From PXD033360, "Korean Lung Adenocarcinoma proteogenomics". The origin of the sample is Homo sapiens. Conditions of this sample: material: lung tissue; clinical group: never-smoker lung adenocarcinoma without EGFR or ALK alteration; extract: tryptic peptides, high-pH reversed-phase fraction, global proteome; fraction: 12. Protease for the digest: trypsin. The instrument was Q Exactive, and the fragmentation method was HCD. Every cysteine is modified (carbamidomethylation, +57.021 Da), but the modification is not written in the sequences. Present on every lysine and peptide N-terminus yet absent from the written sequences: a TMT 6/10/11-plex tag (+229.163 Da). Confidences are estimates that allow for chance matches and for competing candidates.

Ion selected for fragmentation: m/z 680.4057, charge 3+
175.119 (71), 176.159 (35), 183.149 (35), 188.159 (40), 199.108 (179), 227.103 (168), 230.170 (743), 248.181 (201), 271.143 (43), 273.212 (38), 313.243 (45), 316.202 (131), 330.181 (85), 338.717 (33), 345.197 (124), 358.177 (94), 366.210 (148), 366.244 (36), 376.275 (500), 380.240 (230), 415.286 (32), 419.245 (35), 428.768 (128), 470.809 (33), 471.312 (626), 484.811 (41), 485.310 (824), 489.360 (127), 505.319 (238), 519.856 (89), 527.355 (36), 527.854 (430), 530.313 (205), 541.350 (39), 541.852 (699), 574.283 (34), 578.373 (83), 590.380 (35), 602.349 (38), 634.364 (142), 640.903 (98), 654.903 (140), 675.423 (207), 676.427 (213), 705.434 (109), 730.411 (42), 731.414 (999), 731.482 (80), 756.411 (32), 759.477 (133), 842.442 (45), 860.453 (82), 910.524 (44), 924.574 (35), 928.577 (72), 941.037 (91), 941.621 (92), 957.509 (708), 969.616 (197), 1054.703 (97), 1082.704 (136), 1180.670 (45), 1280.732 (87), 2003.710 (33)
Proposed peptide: DGKPLLPEPEEK
Confidence: 0.99
Modified residues: only the fixed ones | Theoretical neutral mass: 2038.1919 Da | Intensity explained: 65% | Bond coverage: 10 of 11 | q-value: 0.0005 | Neutral mass: 2038.195 Da | Stretches of unproven order: G2-K3
Ion assignments: internal PE-CO = 199.11; internal PE = 227.10; cleaved tag = 230.17; b_1 = 345.20; y_4++ = 366.21; y_1 = 376.28; b_3++ = 380.24; internal GK = 415.29; b_4++ = 428.77; b_5++ = 485.31; y_2 = 505.32; b_6++ = 541.85; b_7++ = 590.38; y_3 = 634.36; b_8++ = 654.90; y_4 = 731.41; a_3 = 731.48; b_3 = 759.48; y_5-H2O = 842.44; y_5 = 860.45; a_5 = 941.62; y_6 = 957.51; b_5 = 969.62; a_6 = 1054.70; b_6 = 1082.70; y_9 = 1280.73